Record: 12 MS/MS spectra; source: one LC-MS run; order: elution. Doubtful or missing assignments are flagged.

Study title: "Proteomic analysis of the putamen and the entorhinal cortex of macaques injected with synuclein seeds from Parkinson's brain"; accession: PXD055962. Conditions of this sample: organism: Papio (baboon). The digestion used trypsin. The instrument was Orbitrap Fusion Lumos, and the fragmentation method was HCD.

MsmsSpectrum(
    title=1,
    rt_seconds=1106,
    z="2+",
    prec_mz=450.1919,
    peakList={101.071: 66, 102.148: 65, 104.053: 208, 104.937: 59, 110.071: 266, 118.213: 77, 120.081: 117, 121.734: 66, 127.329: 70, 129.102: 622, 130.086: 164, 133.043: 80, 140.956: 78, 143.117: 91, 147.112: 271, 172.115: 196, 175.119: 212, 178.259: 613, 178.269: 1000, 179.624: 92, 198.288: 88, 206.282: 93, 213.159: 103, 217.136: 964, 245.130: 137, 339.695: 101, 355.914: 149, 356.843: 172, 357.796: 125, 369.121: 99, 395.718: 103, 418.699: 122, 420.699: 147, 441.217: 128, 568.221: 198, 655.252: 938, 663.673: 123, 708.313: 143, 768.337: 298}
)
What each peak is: {"147.112": "y1 +K", "568.221": "y4 +SC(pam)C(cam)", "655.252": "y5 +S", "768.337": "y6 +L", "245.130": "b2 +ML", "129.102": "y1-H2O", "130.086": "y1-NH3", "217.136": "a2", "104.053": "Imm-M", "133.043": "Imm-C(cam)"}
Peptide candidates:
* MLSSC(pam)C(cam)K (75%)
Neutral mass: 898.369 Da

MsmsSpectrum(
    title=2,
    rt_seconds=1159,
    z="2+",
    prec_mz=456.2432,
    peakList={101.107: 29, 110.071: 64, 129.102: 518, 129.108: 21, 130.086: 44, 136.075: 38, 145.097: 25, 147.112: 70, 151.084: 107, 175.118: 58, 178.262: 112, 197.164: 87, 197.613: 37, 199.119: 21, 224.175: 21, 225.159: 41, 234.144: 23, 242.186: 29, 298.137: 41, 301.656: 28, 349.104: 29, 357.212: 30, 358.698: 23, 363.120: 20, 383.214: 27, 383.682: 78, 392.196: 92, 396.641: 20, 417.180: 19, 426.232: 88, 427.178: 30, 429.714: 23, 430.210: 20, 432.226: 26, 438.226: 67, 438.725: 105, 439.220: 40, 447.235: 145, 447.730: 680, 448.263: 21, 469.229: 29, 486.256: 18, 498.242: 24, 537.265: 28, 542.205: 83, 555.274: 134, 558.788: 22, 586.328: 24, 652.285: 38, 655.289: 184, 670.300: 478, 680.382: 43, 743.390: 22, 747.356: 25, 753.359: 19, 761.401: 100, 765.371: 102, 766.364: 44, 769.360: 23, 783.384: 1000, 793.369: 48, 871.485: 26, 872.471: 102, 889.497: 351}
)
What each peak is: -
Peptide candidates: unknown
Neutral mass: 910.472 Da

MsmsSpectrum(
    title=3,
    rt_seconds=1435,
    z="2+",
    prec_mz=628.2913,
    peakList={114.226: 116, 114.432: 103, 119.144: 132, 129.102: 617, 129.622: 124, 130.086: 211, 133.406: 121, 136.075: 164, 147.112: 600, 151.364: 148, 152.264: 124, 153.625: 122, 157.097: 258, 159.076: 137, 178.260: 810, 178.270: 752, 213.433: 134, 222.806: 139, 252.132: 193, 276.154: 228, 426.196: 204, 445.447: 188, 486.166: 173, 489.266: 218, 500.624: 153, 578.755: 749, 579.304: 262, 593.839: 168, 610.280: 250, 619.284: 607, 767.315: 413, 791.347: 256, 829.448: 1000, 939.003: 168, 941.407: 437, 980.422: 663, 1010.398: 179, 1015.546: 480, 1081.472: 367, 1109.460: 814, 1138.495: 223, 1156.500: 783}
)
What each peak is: {"147.112": "y1 +K", "276.154": "y2 +E", "489.266": "y4 +VN", "941.407": "y8", "1156.500": "y11 +GGT", "578.755": "y11²⁺", "157.097": "b2 +VG", "767.315": "b8", "980.422": "b10 +VN", "1109.460": "b11 +E", "130.086": "y1-NH3", "1081.472": "y10-H2O", "1138.495": "y11-H2O", "129.102": "a2", "619.284": "precursor-H2O²⁺", "159.076": "int GT"}
Peptide candidates:
* VGGTSDVEVNEK and a sodium ion in place of a proton (+21.982 Da), position not fixed by the fragments (90%)
Neutral mass: 1254.568 Da

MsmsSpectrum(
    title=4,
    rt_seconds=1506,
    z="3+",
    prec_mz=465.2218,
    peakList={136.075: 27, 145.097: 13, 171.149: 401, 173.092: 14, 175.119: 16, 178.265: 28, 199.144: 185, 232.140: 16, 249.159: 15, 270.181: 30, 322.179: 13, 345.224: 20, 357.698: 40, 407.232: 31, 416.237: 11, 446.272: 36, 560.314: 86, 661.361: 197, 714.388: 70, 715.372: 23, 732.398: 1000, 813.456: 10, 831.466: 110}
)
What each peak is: -
Peptide candidates: no confident match
Neutral mass: 1392.644 Da

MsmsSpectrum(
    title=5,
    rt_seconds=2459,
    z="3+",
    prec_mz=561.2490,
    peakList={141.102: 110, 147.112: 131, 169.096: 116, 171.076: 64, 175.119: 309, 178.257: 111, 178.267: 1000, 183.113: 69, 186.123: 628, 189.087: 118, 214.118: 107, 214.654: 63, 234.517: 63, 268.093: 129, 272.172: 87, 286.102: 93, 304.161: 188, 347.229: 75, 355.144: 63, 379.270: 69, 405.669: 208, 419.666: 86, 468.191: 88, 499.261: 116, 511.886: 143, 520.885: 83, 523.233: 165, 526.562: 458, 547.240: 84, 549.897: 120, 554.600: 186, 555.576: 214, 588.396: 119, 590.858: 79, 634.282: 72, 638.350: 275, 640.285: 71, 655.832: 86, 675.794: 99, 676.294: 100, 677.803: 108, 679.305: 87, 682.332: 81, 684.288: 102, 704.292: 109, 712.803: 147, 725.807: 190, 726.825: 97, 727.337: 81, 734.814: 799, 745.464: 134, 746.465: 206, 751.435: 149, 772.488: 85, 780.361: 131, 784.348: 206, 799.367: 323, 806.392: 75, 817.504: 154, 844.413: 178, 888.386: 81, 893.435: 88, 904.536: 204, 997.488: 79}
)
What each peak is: {"175.119": "y1 +R", "304.161": "y2 +E", "547.240": "y4 +NE", "634.282": "y5 +S", "844.413": "y7 +PL", "684.288": "y11²⁺", "734.814": "y12²⁺ +T", "784.348": "y13²⁺ +V", "523.233": "y13³⁺", "214.118": "b2 +NV", "725.807": "y12-H2O²⁺", "186.123": "a2", "555.576": "precursor-NH3³⁺"}
Peptide candidates:
* NVTELNEPLSNEER with a calcium ion in place of two protons (+37.947 Da); the site is not settled (90%)
Neutral mass: 1680.725 Da

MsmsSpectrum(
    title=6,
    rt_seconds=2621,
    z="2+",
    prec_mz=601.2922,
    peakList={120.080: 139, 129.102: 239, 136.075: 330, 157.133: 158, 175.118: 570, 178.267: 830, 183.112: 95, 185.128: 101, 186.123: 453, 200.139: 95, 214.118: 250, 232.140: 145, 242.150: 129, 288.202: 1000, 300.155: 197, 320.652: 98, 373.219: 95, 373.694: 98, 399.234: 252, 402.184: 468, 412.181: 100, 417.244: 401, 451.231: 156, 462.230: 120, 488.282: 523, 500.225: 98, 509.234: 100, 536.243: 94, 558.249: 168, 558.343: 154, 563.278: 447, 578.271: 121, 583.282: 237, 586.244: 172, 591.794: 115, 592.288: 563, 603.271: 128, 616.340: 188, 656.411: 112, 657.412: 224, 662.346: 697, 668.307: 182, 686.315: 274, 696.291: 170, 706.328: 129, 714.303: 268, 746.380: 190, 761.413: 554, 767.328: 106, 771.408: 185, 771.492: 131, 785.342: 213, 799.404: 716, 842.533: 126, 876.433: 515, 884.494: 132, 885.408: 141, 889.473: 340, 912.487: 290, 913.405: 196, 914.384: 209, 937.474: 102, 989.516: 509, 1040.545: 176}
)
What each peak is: -
Peptide candidates: no confident match
Neutral mass: 1200.570 Da

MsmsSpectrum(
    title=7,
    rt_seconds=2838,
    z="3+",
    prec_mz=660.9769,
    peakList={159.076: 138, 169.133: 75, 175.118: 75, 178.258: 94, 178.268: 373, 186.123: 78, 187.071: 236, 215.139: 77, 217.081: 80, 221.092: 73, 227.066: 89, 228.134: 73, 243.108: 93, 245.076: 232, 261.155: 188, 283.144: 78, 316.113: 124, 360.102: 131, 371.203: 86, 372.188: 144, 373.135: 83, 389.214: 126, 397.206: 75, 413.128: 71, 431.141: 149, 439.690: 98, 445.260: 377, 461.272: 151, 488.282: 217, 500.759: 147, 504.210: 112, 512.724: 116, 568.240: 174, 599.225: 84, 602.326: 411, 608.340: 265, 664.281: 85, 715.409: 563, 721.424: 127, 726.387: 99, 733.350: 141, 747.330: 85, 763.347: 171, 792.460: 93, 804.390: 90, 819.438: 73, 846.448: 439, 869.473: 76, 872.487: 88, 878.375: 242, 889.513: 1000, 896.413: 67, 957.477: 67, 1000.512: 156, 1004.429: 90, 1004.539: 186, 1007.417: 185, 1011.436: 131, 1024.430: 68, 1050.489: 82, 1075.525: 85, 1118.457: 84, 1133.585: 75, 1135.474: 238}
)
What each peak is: {"261.155": "y2 +NK", "389.214": "y3 +Q", "488.282": "y4 +V", "602.326": "y5 +N", "715.409": "y6 +L", "846.448": "y7 +M", "664.281": "b5", "763.347": "b6 +V", "878.375": "b7 +D", "439.690": "b7²⁺", "1007.417": "b8 +E", "504.210": "b8²⁺", "1135.474": "b9 +Q", "568.240": "b9²⁺", "747.330": "b12²⁺ +MLN", "371.203": "y3-H2O", "372.188": "y3-NH3", "957.477": "y8-NH3", "1118.457": "b9-NH3", "373.135": "int DEQ"}
Peptide candidates:
* MSMK(cam)EVDEQMLNVQNK (55%)
* MSMKE(cam)VDEQMLNVQNK (10%)
These differ only in where the modification sits.
Neutral mass: 1979.909 Da

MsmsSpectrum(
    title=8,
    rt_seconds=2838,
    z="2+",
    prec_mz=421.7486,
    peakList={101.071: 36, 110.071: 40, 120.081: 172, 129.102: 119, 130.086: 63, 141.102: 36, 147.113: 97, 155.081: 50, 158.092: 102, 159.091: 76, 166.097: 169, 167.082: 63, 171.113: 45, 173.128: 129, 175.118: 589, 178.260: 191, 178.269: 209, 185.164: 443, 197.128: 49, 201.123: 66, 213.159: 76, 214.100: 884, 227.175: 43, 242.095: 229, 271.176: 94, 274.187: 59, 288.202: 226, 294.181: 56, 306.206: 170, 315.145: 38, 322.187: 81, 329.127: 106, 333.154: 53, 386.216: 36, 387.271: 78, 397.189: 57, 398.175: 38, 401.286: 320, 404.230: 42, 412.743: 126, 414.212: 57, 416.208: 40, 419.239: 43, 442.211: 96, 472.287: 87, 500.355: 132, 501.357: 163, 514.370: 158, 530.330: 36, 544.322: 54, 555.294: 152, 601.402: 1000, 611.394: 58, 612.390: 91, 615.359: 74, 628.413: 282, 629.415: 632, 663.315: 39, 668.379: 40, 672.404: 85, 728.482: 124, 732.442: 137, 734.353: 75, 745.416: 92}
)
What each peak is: {"175.118": "y1 +R", "288.202": "y2 +L", "401.286": "y3 +L", "171.113": "b2 +AV", "442.211": "b4 +PC(pam)", "555.294": "b5 +L", "668.379": "b6 +L", "158.092": "y1-NH3", "271.176": "y2-NH3", "412.743": "precursor-H2O²⁺"}
Peptide candidates:
* AVPC(pam)LLR (35%)
Neutral mass: 841.483 Da

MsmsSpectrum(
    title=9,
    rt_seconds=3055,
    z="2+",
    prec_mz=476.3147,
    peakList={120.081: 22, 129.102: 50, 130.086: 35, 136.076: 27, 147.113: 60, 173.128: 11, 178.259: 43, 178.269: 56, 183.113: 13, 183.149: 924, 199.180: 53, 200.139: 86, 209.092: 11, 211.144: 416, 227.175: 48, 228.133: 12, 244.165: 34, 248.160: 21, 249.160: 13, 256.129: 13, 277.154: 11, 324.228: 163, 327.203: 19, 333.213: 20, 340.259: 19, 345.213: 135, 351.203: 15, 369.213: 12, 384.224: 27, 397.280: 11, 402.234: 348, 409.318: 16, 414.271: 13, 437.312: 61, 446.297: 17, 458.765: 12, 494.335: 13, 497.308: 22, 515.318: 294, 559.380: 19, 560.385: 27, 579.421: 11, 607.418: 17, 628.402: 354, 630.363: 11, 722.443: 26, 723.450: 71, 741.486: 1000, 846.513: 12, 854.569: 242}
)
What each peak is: {"147.113": "y1 +K", "248.160": "y2 +T", "345.213": "y3 +P", "402.234": "y4 +G", "515.318": "y5 +L", "628.402": "y6 +I", "741.486": "y7 +I", "854.569": "y8 +I", "211.144": "b2 +PI", "324.228": "b3 +I", "437.312": "b4 +I", "607.418": "b6 +LG", "129.102": "y1-H2O", "130.086": "y1-NH3", "327.203": "y3-H2O", "384.224": "y4-H2O", "497.308": "y5-H2O", "249.160": "y5-H2O²⁺", "183.149": "a2", "409.318": "a4", "579.421": "a6", "199.180": "int II-CO", "227.175": "int II", "256.129": "int GPT", "340.259": "int III", "369.213": "int LGPT", "397.280": "int IILG"}
Peptide candidates:
* PIIILGPTK (99%)
Molecular formula: C46H82N10O11 | Monoisotopic mass: 950.6165 Da | Precursor mass error: -1.7 ppm | Bonds covered: 8 of 8 | Neutral mass: 950.615 Da | Order not shown by the fragments: none

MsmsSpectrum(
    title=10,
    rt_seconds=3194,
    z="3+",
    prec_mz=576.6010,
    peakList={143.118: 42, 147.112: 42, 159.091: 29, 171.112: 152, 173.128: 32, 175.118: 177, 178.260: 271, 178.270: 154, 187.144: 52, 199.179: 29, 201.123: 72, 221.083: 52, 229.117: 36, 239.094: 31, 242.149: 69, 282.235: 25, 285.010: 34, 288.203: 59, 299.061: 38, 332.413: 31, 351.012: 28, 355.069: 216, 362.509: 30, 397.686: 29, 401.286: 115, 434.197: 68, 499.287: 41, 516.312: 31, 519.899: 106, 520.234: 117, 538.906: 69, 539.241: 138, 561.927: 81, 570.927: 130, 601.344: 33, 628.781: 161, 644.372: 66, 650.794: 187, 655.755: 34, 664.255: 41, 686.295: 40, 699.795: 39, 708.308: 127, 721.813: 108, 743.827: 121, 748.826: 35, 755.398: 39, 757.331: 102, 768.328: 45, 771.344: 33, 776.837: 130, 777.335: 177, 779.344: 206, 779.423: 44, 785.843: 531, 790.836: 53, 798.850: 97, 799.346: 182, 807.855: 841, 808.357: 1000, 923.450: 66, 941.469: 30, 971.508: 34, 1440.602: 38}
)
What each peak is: {"175.118": "y1 +R", "288.203": "y2 +L", "401.286": "y3 +I", "516.312": "y4 +D", "644.372": "y5 +Q", "650.794": "y10²⁺", "708.308": "y11²⁺ +D", "743.827": "y12²⁺ +A", "779.344": "y13²⁺ +A", "519.899": "y13³⁺", "807.855": "y14²⁺ +G", "538.906": "y14³⁺", "171.112": "b2 +IG", "242.149": "b3 +A", "1440.602": "b13", "499.287": "y4-NH3", "699.795": "y11-NH3²⁺", "798.850": "y14-H2O²⁺", "799.346": "y14-NH3²⁺", "143.118": "a2", "570.927": "precursor-NH3³⁺", "520.234": "y13³⁺ iso1", "808.357": "y14²⁺ iso1"}
Peptide candidates:
* IGAADYQPTEQDILR with a calcium ion in place of two protons (+37.947 Da) (unlocalised) (90%)
Neutral mass: 1726.781 Da

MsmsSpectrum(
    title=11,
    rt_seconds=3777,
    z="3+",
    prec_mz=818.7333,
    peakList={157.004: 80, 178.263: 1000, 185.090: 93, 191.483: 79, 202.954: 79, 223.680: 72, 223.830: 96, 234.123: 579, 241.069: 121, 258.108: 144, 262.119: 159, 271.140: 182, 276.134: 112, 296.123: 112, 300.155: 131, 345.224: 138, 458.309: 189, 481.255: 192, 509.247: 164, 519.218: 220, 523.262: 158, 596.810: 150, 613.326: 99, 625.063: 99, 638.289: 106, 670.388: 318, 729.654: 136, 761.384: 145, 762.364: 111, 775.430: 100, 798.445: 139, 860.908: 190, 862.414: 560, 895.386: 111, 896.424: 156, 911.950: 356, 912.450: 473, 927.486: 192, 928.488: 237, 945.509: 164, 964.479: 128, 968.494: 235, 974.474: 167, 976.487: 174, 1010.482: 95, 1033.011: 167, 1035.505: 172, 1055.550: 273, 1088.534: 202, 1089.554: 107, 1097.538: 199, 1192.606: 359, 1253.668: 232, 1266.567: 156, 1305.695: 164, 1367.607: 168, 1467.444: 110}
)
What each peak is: {"345.224": "y3 +LGR", "458.309": "y4 +L", "670.388": "y6 +PD", "798.445": "y7 +Q", "927.486": "y8 +E", "1055.550": "y9 +Q", "1192.606": "y10 +H", "596.810": "y10²⁺", "1305.695": "y11 +L", "761.384": "y13²⁺ +SE", "862.414": "y15²⁺ +SD", "911.950": "y16²⁺ +V", "968.494": "y17²⁺ +L", "1033.011": "y18²⁺ +E", "262.119": "b2 +NF", "519.218": "b4 +QE", "1088.534": "y19-NH3²⁺", "234.123": "a2", "258.108": "int QE", "276.134": "int FQ", "912.450": "y16²⁺ iso1"}
Peptide candidates:
* NFQELVSDSELHQEQPDLLGR (75%)
Neutral mass: 2453.178 Da

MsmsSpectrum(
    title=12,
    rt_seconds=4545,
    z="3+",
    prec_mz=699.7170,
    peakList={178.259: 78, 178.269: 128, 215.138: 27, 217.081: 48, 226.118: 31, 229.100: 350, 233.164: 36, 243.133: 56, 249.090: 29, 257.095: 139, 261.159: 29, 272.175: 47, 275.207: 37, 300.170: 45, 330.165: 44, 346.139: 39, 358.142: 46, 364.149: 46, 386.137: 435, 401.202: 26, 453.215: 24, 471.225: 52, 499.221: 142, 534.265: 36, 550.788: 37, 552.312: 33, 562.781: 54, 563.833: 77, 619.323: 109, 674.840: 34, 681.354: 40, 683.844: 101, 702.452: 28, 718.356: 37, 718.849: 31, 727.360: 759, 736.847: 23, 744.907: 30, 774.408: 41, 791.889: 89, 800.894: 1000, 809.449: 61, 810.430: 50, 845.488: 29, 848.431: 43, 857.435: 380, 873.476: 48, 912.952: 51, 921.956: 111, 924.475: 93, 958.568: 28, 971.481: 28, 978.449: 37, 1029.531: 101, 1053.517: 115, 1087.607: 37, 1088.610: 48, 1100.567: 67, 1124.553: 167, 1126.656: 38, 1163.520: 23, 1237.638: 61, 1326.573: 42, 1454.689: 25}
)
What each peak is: -
Peptide candidates: unknown
Neutral mass: 2096.129 Da